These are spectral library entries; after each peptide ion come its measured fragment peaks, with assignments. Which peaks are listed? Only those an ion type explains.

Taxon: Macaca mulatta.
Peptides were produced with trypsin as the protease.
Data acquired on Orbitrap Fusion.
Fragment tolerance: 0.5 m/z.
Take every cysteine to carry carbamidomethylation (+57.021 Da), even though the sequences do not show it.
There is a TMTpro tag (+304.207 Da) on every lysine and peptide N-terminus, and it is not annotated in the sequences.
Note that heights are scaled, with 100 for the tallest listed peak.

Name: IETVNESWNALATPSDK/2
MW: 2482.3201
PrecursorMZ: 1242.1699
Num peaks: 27
451.4 16 y1+
747.5 9 b4+
750.4 100 y4+
751.4 16 y4+ iso1
851.5 34 y5+
852.5 11 y5+ iso1
861.5 9 b5+
922.5 27 y6+
990.6 11 b6+
1035.6 13 y7+
1106.6 11 y8+
1220.8 9 y9+
1263.7 9 b8+
1377.7 18 b9+
1406.8 14 y10+
1448.8 27 b10+
1449.8 9 b10+ iso1
1493.8 14 y11+
1561.9 45 b11+
1562.9 17 b11+ iso1
1615.8 9 b12-NH3+
1632.9 46 b12+
1633.9 23 b12+ iso1
1715.9 22 b13-H2O+
1734.0 64 b13+
1735.1 28 b13+ iso1
1736.9 9 y13+
Confidence: almost certain

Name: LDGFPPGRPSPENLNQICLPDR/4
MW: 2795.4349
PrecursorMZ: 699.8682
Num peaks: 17
387.2 30 y3+
500.3 19 y4+
590.4 14 b3+
660.3 100 y5+
664.9 10 b10++
687.8 38 y18+++
713.5 54 b11++
737.5 66 b4+
738.5 15 b4+ iso1
773.5 39 y6+
835.0 21 b13++
891.5 22 b14++
901.5 18 y7+
902.5 9 y7+ iso1
948.5 13 b15++
1012.5 22 b16++
1015.5 9 y8+
Confidence: almost certain